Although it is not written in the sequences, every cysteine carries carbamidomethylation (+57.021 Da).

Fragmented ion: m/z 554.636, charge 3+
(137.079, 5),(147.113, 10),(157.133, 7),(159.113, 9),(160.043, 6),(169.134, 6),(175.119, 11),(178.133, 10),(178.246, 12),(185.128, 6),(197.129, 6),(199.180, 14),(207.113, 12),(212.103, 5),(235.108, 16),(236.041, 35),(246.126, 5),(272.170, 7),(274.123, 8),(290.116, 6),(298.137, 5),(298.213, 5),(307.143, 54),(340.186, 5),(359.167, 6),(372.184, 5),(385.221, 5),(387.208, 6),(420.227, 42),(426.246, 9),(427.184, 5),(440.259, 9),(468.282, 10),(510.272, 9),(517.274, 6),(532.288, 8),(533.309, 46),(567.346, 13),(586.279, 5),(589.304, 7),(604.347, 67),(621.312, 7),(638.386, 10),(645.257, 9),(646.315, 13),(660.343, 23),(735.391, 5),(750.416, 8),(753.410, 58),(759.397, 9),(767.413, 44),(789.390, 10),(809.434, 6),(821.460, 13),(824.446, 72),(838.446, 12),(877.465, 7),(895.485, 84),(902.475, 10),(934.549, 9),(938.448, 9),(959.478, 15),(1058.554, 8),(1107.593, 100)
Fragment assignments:
147.11  y1
307.14  y2
420.23  y3
533.31  y4
604.35  y5
767.41  y6
838.45  y7
468.28  b4
567.35  b5
638.39  b6
753.41  b7
824.45  b8
895.49  b9
1058.55  b10
290.12  y2-NH3
589.30  y11-NH3++
157.13  internal AI-CO
185.13  internal AI
207.11  internal AY-CO
235.11  internal AY
246.13  internal LC-CO
274.12  internal LC
298.21  internal AIL
340.19  internal PEI
387.21  internal ILC
Best candidate: KPEIVADAAYAILCK (99%)
Monoisotopic mass: 1660.8858 Da; Cleavages seen: 11 of 14; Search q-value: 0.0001; Order not shown by the fragments: K1-I4

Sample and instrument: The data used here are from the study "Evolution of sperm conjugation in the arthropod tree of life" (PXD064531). Sample details: organism: Cuerna striata; material: spermatostyles (pooled from several males); extract: SDS-PAGE gel slice, in-gel tryptic digest; fraction: gel slice 3. Proteolysis: trypsin. Measurements were performed with Orbitrap Fusion Lumos as the instrument.